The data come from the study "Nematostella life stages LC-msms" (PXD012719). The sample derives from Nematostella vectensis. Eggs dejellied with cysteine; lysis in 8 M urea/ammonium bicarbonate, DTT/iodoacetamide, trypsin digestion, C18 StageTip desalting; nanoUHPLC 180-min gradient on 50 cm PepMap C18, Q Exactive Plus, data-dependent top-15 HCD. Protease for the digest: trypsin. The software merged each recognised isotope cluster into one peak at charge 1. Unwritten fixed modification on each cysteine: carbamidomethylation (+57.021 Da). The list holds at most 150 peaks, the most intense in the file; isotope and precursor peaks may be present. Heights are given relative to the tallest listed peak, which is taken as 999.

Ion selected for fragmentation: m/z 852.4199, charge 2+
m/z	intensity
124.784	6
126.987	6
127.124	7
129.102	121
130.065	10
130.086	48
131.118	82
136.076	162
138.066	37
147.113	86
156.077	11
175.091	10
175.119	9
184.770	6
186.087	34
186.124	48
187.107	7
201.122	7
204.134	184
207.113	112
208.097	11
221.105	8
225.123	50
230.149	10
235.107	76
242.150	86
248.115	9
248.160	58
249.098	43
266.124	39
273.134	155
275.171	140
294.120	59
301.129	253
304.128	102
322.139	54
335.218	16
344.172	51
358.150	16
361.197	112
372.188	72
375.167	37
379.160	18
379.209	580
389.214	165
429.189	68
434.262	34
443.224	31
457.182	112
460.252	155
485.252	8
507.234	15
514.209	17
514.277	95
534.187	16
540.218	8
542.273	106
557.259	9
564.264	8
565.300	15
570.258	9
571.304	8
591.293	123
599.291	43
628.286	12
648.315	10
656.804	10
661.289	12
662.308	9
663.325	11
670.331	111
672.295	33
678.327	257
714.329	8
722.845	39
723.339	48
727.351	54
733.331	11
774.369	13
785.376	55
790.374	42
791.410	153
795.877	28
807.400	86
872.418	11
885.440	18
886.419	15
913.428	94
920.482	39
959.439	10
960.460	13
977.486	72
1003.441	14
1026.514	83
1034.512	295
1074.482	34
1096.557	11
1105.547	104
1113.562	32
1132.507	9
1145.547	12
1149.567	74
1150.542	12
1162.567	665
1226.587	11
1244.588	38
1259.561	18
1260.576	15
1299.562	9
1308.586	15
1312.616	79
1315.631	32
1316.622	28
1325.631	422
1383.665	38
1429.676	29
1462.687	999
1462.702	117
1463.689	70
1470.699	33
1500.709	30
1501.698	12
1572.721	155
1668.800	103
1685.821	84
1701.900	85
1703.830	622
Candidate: LQHYGAGWLSMANAGK 99%
Modified residues: none; Monoisotopic mass: 1702.8250 Da; Share of listed intensity explained: 76%; Bond coverage: 15 of 15; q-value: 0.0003; Measured neutral mass: 1702.825 Da; Residues whose order the peaks leave open: none
Peak identities:
147.113,y(1)
204.134,y(2)
275.171,y(3)
389.214,y(4)
460.252,y(5)
591.293,y(6)
678.327,y(7)
791.410,y(8)
977.486,y(9)
1034.512,y(10)
1105.547,y(11)
1162.567,y(12)
1325.631,y(13)
663.325,y(13)++
1462.687,y(14)
795.877,y(15)++
242.150,b(2)
379.209,b(3)
542.273,b(4)
599.291,b(5)
670.331,b(6)
727.351,b(7)
913.428,b(8)
1026.514,b(9)
1244.588,b(11)
1315.631,b(12)
1429.676,b(13)
1500.709,b(14)
129.102,y(1)-H2O
130.086,y(1)-NH3
186.124,y(2)-H2O
187.107,y(2)-NH3
372.188,y(4)-NH3
443.224,y(5)-NH3
960.460,y(9)-NH3
1145.547,y(12)-NH3
722.845,y(14)-H2O++
723.339,y(14)-NH3++
1572.721,y(15)-H2O
225.123,b(2)-NH3
361.197,b(3)-H2O
1226.587,b(11)-H2O
514.277,a(4)
885.440,a(8)
1703.830,precursor
186.087,internal AN
201.122,internal LS
266.124,internal QH
273.134,internal HY-CO
301.129,internal HY
358.150,internal HYG
429.189,internal QHY
136.076,Imm-Y
1463.689,y(14) M+1